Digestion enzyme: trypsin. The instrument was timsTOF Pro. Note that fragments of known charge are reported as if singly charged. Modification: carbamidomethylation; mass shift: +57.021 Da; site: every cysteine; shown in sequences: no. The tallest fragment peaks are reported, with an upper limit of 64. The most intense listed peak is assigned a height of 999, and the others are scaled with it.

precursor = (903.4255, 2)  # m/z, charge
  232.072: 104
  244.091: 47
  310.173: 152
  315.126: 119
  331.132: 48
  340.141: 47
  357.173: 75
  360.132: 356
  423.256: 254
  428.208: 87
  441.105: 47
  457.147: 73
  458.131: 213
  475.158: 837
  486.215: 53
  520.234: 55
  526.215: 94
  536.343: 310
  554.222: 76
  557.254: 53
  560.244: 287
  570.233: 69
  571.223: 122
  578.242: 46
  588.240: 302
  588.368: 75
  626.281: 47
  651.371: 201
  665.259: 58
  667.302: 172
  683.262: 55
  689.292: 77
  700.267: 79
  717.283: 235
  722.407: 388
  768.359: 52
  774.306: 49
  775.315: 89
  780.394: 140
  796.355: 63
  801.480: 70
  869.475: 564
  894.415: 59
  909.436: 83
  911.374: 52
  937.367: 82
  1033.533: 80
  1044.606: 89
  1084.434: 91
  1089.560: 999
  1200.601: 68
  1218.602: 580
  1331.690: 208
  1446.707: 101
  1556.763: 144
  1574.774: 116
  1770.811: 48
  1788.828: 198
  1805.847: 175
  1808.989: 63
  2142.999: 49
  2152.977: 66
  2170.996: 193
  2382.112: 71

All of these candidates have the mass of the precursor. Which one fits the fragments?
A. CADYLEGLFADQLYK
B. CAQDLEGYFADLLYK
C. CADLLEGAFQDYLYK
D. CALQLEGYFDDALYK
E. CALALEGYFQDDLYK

CAQDLEGYFADLLYK, listed as B.

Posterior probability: 0.99
Explained peaks: 1089.560 = y9, 475.158 = b4, 1218.602 = y10, 869.475 = y7, 722.407 = y6, 360.132 = b3, 536.343 = y4, 588.240 = b5, 560.244 = a5, 423.256 = y3, 717.283 = b6, 458.131 = b4-NH3, 1331.690 = y11, 651.371 = y5, 310.173 = y2, 1556.763 = y13-H2O, 571.223 = b5-NH3, 315.126 = AQD internal, 1574.774 = y13, 232.072 = b2, 1446.707 = y12, 1084.434 = b9, 937.367 = b8, 700.267 = b6-NH3, 689.292 = a6, 357.173 = QDL internal, 457.147 = b4-H2O, 570.233 = b5-H2O, 1200.601 = y10-H2O, 894.415 = p-H2O++, 486.215 = QDLE internal, 774.306 = b7, 244.091 = QD internal